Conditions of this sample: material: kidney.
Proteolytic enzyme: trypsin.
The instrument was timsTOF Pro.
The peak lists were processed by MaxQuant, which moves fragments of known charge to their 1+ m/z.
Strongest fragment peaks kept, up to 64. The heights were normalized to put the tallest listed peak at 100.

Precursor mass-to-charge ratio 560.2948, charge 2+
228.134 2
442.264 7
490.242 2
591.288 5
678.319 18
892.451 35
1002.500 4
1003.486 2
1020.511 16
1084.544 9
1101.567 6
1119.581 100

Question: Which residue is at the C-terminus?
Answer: Arginine, R.

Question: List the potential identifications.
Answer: VQK[hydroxyisobutyryl]STWER
Confidence: fairly confident

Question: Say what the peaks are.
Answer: 490.242 is y3, 591.288 is y4, 678.319 is y5, 892.451 is y6, 1020.511 is y7, 228.134 is b2, 442.264 is b3, 1002.500 is y7-H2O, 1003.486 is y7-NH3, 1119.581 is parent

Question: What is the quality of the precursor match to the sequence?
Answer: From the calculated m/z, 560.2933, an error of +2.7 ppm follows.

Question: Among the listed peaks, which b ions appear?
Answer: b2 and b3.